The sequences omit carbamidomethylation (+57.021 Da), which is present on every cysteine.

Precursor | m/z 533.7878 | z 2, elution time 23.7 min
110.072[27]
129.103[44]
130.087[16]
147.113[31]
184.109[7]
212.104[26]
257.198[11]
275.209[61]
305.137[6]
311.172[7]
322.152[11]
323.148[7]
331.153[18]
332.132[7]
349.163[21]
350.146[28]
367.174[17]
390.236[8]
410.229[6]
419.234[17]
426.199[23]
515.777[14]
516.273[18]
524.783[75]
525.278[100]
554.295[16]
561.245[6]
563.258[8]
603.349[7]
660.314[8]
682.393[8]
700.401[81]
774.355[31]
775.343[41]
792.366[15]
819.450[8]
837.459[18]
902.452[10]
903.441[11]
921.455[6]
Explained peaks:
y1+ +K: 147.113
y2+ +K: 275.209
y3+ +D: 390.236
y5+ +NV: 603.349
y6+ +P: 700.401
y7+ +H: 837.459
y7++: 419.234
b3+ +QTH: 367.174
b7+: 792.366
y1-H2O+: 129.103
y1-NH3+: 130.087
y2-H2O+: 257.198
y6-H2O+: 682.393
y7-H2O+: 819.450
y7-H2O++: 410.229
b2-H2O+: 212.104
b3-H2O+: 349.163
b3-NH3+: 350.146
b5-NH3+: 561.245
b6-NH3+: 660.314
b7-H2O+: 774.355
b7-NH3+: 775.343
b8-H2O+: 902.452
b8-NH3+: 903.441
prec-H2O++: 524.783
prec-NH3++: 525.278
int PNV: 311.172
int PNVD: 426.199
int PNVDK: 554.295
immonium H: 110.072
Best hit: QTHPNVDKK 0.99
Modified residues: none | Elemental formula: C45H75N15O15 | Precursor mass error: +4.1 ppm | Share of listed intensity explained: 88% | Bonds covered: 6 of 8 | Order taken from the database: Q1-T2, N5-V6

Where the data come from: The material is from Homo sapiens. Fragmentation type: HCD.